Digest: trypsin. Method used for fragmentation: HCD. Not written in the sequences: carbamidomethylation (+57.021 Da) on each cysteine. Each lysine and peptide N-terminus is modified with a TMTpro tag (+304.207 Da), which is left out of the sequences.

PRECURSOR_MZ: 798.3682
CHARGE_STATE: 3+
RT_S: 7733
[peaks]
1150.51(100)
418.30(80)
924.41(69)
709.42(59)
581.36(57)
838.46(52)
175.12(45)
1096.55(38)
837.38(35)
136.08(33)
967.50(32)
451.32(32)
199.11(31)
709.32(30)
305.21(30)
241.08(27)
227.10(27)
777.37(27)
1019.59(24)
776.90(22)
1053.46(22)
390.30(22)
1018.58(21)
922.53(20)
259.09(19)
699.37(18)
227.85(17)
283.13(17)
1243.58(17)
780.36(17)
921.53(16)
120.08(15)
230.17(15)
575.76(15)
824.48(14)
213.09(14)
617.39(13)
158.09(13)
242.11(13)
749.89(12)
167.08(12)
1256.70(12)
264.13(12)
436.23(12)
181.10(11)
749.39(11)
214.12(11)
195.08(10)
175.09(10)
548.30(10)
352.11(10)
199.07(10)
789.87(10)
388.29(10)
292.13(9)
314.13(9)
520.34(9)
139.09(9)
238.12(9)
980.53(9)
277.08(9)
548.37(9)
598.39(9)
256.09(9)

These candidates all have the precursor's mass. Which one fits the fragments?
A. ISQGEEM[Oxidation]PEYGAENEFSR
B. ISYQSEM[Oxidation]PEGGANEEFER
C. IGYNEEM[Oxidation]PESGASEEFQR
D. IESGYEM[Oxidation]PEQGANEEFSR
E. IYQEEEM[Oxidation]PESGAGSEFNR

Option E: IYQEEEM[Oxidation]PESGAGSEFNR. For the b and y ions, the match counts are 2 for A, 3 for B, 2 for C, 2 for D and 16 for E.

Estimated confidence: 99%
Peak labels:
mz,ion
175.12,y1+
436.23,y3+
709.32,y6+
780.36,y7+
837.38,y8+
924.41,y9+
1053.46,y10+
1150.51,y11+
575.76,y11++
418.30,b1+
581.36,b2+
709.42,b3+
838.46,b4+
967.50,b5+
1096.55,b6+
1243.58,b7+
158.09,y1-NH3+
390.30,a1+
199.11,int(PE-CO)
227.10,int(PE)
241.08,int(EE-H2O)
259.09,int(EE)
264.13,int(YQ-CO)
277.08,int(EM[Oxidation])
292.13,int(YQ)
314.13,int(PES)
120.08,immonium F
136.08,immonium Y
305.21,cleaved tag